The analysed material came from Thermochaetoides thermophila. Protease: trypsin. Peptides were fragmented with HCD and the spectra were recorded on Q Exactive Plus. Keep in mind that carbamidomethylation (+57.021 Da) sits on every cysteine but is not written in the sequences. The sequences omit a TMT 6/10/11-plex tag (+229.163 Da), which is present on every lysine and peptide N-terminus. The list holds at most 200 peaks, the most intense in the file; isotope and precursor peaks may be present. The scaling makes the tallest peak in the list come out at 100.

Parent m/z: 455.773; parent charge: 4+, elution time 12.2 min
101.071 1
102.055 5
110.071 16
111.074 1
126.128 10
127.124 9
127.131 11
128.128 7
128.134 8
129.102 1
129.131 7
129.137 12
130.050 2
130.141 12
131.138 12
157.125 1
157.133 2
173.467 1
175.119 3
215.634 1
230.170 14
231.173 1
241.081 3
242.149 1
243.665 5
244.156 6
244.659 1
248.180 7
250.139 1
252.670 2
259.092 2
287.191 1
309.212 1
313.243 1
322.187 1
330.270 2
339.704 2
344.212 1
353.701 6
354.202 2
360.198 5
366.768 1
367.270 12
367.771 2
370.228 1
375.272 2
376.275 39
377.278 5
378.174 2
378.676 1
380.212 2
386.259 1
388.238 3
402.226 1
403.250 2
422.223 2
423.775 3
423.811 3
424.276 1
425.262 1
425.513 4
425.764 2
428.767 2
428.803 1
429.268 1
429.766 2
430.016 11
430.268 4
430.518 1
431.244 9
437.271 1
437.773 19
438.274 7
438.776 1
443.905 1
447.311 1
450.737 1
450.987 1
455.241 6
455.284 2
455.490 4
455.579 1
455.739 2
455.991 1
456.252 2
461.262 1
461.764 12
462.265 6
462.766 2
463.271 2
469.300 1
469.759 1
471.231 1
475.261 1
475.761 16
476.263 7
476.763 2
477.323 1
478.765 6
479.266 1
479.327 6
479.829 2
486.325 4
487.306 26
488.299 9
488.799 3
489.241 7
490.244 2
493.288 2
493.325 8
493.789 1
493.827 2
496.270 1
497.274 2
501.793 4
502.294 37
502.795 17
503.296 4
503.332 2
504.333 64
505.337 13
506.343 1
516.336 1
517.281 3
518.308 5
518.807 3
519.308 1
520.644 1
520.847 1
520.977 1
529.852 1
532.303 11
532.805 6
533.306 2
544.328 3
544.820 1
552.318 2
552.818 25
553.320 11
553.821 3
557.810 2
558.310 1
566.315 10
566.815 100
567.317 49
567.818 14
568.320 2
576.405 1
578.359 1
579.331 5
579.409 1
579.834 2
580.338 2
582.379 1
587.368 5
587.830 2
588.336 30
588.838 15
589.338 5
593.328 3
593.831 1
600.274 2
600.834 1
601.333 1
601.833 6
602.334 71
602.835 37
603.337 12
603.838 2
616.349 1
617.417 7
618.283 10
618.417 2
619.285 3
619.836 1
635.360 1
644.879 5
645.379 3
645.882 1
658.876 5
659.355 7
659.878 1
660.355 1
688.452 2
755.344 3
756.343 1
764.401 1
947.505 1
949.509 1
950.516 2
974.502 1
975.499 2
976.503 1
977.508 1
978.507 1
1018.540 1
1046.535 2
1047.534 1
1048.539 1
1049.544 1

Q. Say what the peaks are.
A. 376.275 is y1 +K; 504.333 is y2 +Q; 252.670 is y2^2; 617.417 is y3 +I; 309.212 is y3^2; 688.452 is y4 +A; 287.191 is b1 +G; 388.238 is b2 +T; 517.281 is b3 +E; 437.773 is b4^2 +K; 502.294 is b5^2 +E; 566.815 is b6^2 +E; 602.334 is b7^2 +A; 658.876 is b8^2 +I; 486.325 is y2-H2O; 487.306 is y2-NH3; 244.156 is y2-NH3^2; 370.228 is b2-H2O; 428.767 is b4-H2O^2; 493.288 is b5-H2O^2; 557.810 is b6-H2O^2; 593.328 is b7-H2O^2; 241.081 is internal-EE-H2O; 242.149 is internal-IQ; 259.092 is internal-EE; 616.349 is internal-EKE; 101.071 is Imm-Q; 102.055 is Imm-E; 230.170 is cleaved tag; 126.128 is reporter ion; 127.124 is reporter ion; 127.131 is reporter ion; 128.128 is reporter ion; 128.134 is reporter ion; 129.131 is reporter ion; 129.137 is reporter ion; 130.141 is reporter ion; 131.138 is reporter ion; 231.173 is cleaved tag+i; 244.659 is y2-NH3^2+i; 377.278 is y1+i; 429.268 is b4-H2O^2+i; 438.274 is b4^2+i; 438.776 is b4^2+2i; 493.789 is b5-H2O^2+i; 502.795 is b5^2+i; 503.296 is b5^2+2i; 505.337 is y2+i; 506.343 is y2+2i; 558.310 is b6-H2O^2+i; 567.317 is b6^2+i; 567.818 is b6^2+2i; 568.320 is b6^2+3i; 593.831 is b7-H2O^2+i; 602.835 is b7^2+i; 603.337 is b7^2+2i; 603.838 is b7^2+3i; 618.417 is y3+i

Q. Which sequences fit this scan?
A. GTEKEEAIQK
Chance of being right: 99%